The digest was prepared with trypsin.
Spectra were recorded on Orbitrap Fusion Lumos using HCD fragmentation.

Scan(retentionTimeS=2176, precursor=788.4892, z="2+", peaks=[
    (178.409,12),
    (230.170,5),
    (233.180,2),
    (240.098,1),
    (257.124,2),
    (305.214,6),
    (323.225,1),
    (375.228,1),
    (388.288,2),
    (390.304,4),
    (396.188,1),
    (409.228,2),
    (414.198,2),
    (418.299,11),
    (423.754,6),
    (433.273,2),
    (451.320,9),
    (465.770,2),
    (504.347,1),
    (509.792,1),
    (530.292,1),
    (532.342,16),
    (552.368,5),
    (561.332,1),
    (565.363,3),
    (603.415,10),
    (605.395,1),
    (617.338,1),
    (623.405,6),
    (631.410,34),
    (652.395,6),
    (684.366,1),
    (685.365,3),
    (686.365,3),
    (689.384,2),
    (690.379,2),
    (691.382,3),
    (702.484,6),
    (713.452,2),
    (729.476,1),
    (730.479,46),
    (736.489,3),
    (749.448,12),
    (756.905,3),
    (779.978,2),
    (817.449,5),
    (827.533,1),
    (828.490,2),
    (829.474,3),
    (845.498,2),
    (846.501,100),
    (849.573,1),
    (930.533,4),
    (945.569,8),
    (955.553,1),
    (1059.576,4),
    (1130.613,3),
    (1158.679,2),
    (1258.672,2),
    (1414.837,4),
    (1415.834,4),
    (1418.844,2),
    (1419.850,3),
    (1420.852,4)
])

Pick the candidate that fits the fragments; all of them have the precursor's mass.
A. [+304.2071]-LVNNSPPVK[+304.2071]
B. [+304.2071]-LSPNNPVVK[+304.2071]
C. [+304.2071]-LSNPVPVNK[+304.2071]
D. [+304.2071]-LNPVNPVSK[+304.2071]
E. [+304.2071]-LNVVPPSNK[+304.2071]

E, that is, [+304.2071]-LNVVPPSNK[+304.2071].

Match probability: 99%
Fragment matches: whole tag at 305.214 | y4++ at 375.228 | a1 at 390.304 | PPSN internal at 396.188 | b1 at 418.299 | y5++ at 423.754 | y1 at 451.320 | a2 at 504.347 | b2 at 532.342 | y2 at 565.363 | a3 at 603.415 | b3 at 631.410 | y3 at 652.395 | a4 at 702.484 | b4-NH3 at 713.452 | b4 at 730.479 | y4 at 749.448 | precursor-NH3++ at 779.978 | b5 at 827.533 | y5-H2O at 828.490 | y5-NH3 at 829.474 | y5 at 846.501 | y6 at 945.569 | y8 at 1158.679
Probably mixed in: [+304.2071]-QQQQIEAQQQLLATK[+304.2071] (3+), giving y2 at 552.368 | b2 at 561.332 | y3 at 623.405 | y4 at 736.489 | b4 at 817.449 | y5 at 849.573 | b5 at 930.533 | b6 at 1059.576 | b7 at 1130.613 | b8 at 1258.672